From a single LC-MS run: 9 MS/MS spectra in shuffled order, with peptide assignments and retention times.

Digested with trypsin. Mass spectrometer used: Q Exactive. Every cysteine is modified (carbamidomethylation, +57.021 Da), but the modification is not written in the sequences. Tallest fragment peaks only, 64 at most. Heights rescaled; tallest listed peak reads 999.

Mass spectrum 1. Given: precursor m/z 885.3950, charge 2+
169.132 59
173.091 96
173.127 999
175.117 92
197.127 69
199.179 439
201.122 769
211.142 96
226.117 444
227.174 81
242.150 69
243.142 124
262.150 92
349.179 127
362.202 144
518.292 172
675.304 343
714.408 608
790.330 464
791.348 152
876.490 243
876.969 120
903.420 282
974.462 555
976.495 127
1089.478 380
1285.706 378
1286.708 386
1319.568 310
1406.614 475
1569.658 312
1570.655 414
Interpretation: TVYSTEDAIDYYSSR [99%]
Fragment assignments: a2 = 173.127; b2 = 201.122; y6 = 790.330; y13 iso1 = 1570.655; y9 = 1089.478; y5 = 675.304; y13 = 1569.658; y11 = 1319.568; y7 = 903.420; y3 = 349.179; y2 = 262.150; y1 = 175.117
Eluted at 89.7 min

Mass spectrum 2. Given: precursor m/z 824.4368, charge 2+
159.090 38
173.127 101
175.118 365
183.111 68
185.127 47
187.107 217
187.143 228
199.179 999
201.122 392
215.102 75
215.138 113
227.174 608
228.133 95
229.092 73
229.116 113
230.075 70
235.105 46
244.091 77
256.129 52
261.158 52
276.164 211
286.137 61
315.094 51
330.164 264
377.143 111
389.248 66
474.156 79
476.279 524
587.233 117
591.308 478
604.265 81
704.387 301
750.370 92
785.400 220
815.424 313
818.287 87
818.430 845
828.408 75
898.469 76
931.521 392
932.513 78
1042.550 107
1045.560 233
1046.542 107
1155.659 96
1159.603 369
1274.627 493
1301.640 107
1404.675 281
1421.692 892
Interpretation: IIFDNNLNIDSITR [99%]
Fragment assignments: a2 = 199.179; y12 = 1421.692; y7 = 818.430; b2 = 227.174; y4 = 476.279; y11 = 1274.627; y5 = 591.308; y8 = 931.521; internal SI = 201.122; y10 = 1159.603; y1 = 175.118; precursor-H2O²⁺ = 815.424; y6 = 704.387; y12-NH3 = 1404.675; y9 = 1045.560; internal IT-CO = 187.143; y2 = 276.164; internal ID = 229.116; internal IT = 215.138; internal FDN = 377.143; internal SI-CO = 173.127; internal NL = 228.133; internal NN = 229.092; internal DN = 230.075; internal SI-H2O = 183.111; y3 = 389.248; internal IF = 261.158
Eluted at 118.1 min

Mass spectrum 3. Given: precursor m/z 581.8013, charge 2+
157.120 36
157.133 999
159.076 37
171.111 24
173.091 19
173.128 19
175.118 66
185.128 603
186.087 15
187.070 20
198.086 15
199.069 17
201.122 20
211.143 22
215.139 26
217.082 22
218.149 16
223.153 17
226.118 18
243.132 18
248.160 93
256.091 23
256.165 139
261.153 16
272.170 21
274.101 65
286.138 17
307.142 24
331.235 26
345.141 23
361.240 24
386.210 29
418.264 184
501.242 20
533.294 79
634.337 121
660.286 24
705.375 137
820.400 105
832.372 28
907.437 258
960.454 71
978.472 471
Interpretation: AIASDATDGLTK [99%]
Fragment assignments: a2 = 157.133; b2 = 185.128; y10 = 978.472; y9 = 907.437; y4 = 418.264; b3 = 256.165; y7 = 705.375; y6 = 634.337; y8 = 820.400; y2 = 248.160; y5 = 533.294; y10-H2O = 960.454; internal ASD = 274.101; internal AS = 159.076; internal LT = 215.139; y3 = 361.240; internal GL = 171.111; internal ASDA = 345.141; internal ASD-H2O = 256.091; internal TD = 217.082; internal DA = 187.070; internal AT = 173.091; internal TD-H2O = 199.069; internal DGL = 286.138
Eluted at 49.3 min

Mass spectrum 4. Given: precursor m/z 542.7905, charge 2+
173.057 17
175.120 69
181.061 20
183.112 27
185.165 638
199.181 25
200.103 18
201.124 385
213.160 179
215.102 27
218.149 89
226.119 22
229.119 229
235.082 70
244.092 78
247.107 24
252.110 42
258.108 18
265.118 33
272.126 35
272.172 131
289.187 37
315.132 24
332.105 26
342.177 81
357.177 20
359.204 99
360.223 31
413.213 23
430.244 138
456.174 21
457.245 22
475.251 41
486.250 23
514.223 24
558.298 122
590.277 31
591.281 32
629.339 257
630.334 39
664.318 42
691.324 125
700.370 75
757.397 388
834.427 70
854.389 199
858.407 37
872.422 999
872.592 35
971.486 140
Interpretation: IVDGAAQAPSR [99%]
Fragment assignments: y9 = 872.422; a2 = 185.165; y8 = 757.397; y6 = 629.339; b2 = 213.160; y10 = 971.486; y4 = 430.244; y5 = 558.298; y3 = 359.204; y3-NH3 = 342.177; internal DGA = 244.092; y7 = 700.370; y1 = 175.120; internal VDG = 272.126; internal VD = 215.102; internal DGAA = 315.132; y10²⁺ = 486.250; y4-NH3 = 413.213; internal AQ = 200.103; internal DG = 173.057
Eluted at 26.3 min

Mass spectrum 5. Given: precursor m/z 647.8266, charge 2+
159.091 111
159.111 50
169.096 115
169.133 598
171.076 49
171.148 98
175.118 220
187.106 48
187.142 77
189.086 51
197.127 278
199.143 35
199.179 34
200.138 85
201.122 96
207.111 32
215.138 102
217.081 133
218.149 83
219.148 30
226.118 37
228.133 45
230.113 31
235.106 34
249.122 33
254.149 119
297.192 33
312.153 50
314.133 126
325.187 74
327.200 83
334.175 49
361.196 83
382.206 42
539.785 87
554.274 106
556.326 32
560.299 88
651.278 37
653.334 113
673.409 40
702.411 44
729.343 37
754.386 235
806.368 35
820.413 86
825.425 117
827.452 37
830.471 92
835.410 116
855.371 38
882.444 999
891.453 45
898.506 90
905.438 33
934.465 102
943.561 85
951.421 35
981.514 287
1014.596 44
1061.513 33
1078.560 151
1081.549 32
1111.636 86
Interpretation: TDPVGATVMFTR [99%]
Fragment assignments: y8 = 882.444; internal PV-CO = 169.133; y9 = 981.514; internal PV = 197.127; y6 = 754.386; y1 = 175.118; y10 = 1078.560; b2 = 217.081; b3 = 314.133; internal PVG = 254.149; y7 = 825.425; y5 = 653.334; y4 = 554.274; internal TV = 201.122; y10²⁺ = 539.785; internal PVGA = 325.187; a2 = 189.086; internal DPV = 312.153; internal VGA = 228.133; internal FT = 249.122; internal GAT = 230.113
Eluted at 88.3 min

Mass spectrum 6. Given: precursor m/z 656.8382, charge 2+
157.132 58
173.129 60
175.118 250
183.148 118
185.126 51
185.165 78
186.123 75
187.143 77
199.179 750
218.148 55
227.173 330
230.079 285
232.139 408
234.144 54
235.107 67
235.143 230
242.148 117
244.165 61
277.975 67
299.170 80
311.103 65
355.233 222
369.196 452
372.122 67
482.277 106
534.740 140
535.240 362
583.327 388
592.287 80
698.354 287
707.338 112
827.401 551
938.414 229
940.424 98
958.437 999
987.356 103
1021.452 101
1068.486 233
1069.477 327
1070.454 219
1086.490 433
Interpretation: LLQMEDTLHGR [99%]
Fragment assignments: y8 = 958.437; a2 = 199.179; y7 = 827.401; y3 = 369.196; y9 = 1086.490; y2 = 232.139; y5 = 583.327; y9-NH3²⁺ = 535.240; b2 = 227.173; y9-NH3 = 1069.477; y6 = 698.354; y1 = 175.118; y9-H2O = 1068.486; b3 = 355.233; y9-H2O²⁺ = 534.740; internal LQ = 242.148; y4 = 482.277; y8-H2O = 940.424
Eluted at 67.9 min

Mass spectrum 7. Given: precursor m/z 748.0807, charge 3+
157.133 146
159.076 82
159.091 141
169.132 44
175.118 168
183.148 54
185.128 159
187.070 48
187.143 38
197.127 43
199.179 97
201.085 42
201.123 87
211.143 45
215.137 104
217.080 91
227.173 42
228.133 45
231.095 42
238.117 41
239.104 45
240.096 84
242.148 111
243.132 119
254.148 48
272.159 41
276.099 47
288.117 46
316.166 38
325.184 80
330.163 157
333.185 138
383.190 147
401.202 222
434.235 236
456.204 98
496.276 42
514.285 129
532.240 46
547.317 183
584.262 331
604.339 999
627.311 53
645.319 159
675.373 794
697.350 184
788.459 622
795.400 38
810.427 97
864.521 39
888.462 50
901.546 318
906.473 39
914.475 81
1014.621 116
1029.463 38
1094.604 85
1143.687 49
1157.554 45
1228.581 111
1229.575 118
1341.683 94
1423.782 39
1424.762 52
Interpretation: LASEIMPASAEQLLLAGITSAR [90%]
Fragment assignments: y6 = 604.339; y7 = 675.373; y8 = 788.459; internal PASAEQ = 584.262; y9 = 901.546; y4 = 434.235; b4 = 401.202; y5 = 547.317; y1 = 175.118; b6 = 645.319; b2 = 185.128; internal SEI = 330.163; b4-H2O = 383.190; a2 = 157.133; y3 = 333.185; b5 = 514.285; internal EI = 243.132; b12 iso1 = 1229.575; y10 = 1014.621; b12 = 1228.581; internal QL = 242.148; internal IT = 215.137; internal PASAE = 456.204; internal LL-CO = 199.179; internal SE = 217.080; internal AS = 159.076; b6-H2O = 627.311; b3-H2O = 254.148; internal ASE = 288.117; internal IT-H2O = 197.127; internal AE = 201.085; internal LL = 227.173; b5-H2O = 496.276; b3 = 272.159; b8-H2O = 795.400; internal IT-CO = 187.143
Eluted at 144.6 min

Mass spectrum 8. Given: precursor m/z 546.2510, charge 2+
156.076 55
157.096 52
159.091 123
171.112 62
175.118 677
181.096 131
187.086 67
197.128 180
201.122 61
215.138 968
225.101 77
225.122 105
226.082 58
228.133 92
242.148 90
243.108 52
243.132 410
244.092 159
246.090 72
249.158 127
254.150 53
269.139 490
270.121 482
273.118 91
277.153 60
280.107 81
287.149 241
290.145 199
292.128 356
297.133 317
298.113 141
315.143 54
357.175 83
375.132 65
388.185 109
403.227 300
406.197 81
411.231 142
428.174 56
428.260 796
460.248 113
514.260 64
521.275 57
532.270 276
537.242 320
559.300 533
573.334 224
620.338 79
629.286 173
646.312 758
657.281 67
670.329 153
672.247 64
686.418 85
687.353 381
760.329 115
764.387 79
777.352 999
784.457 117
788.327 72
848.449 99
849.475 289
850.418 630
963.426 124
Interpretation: QWMNEIDR [99%]
Fragment assignments: y6 = 777.352; y5 = 646.312; y1 = 175.118; precursor-H2O²⁺ = 537.242; b2-H2O = 297.133; y3 = 403.227; y4 = 532.270; a2 = 287.149; y2 = 290.145; y5-NH3 = 629.286; y7 = 963.426; imm W = 159.091; y6-NH3 = 760.329; y2-NH3 = 273.118; internal NEI = 357.175; internal MNE = 375.132; b5-NH3 = 672.247; y4-H2O = 514.260; b3-H2O = 428.174; b2 = 315.143
Eluted at 72.5 min

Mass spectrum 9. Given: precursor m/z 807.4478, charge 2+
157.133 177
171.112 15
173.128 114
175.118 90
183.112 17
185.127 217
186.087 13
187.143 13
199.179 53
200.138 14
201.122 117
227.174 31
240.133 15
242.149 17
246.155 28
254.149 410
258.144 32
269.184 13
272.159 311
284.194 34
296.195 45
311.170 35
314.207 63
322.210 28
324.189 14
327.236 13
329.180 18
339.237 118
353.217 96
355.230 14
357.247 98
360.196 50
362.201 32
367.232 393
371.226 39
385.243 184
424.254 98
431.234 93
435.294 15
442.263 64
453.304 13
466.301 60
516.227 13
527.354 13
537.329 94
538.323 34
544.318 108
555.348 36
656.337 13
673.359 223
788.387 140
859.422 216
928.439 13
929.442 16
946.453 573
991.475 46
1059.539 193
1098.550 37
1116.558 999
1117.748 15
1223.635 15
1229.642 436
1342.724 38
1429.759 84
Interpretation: AISIIGLSADEIANAR [99%]
Fragment assignments: y11 = 1116.558; y9 = 946.453; y12 = 1229.642; b3-H2O = 254.149; b4-H2O = 367.232; b3 = 272.159; y6 = 673.359; b2 = 185.127; y8 = 859.422; y10 = 1059.539; b4 = 385.243; a2 = 157.133; y7 = 788.387; internal IS = 201.122; internal IS-CO = 173.128; y5 = 544.318; a4 = 357.247; y4 = 431.234; y1 = 175.118; y14 = 1429.759; internal ISI = 314.207; internal II-CO = 199.179; y3 = 360.196; internal ISI-H2O = 296.195; internal SIIG = 371.226; y13 = 1342.724; y11-H2O = 1098.550; b6 = 555.348; internal IIG = 284.194; internal GLS = 258.144; internal II = 227.174; y2 = 246.155; internal GLSA = 329.180; internal IS-H2O = 183.112; internal IG = 171.112; internal GLS-H2O = 240.133; internal AN = 186.087; y9-H2O = 928.439; a6 = 527.354; y6-NH3 = 656.337
Eluted at 124.2 min